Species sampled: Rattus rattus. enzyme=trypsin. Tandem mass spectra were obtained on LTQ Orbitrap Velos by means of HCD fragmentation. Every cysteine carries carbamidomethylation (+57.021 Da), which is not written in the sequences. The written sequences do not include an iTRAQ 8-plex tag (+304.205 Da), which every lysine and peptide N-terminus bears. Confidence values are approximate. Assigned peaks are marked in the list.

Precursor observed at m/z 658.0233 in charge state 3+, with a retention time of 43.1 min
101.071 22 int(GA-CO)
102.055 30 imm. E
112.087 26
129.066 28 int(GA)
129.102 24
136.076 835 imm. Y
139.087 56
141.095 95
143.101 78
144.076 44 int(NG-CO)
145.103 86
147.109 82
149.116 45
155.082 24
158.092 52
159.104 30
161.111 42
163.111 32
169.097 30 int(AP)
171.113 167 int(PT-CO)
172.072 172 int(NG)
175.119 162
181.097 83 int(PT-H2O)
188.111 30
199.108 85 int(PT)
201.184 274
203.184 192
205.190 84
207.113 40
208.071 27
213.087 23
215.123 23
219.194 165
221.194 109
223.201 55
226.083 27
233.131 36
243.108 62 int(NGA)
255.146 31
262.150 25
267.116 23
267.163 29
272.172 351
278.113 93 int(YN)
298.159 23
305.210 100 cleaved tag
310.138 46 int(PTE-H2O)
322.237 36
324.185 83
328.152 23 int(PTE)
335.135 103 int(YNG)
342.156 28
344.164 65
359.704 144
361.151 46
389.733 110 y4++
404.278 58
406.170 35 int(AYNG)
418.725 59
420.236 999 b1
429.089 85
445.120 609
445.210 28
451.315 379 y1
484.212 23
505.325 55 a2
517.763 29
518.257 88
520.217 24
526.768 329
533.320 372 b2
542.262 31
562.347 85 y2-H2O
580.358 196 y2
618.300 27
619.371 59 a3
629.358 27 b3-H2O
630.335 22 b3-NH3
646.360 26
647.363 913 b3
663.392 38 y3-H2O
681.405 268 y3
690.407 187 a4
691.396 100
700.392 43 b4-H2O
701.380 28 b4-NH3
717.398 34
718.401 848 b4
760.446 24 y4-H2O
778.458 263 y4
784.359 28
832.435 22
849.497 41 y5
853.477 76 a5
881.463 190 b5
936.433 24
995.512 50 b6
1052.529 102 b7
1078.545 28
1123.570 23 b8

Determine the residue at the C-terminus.
Lysine (K)

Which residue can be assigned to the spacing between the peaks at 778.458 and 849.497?
The difference is 71.039, which corresponds to alanine (A), residue mass 71.037.

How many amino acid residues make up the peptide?
Residues: 13.

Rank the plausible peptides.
{"DINAYNGAAPTEK": 0.99}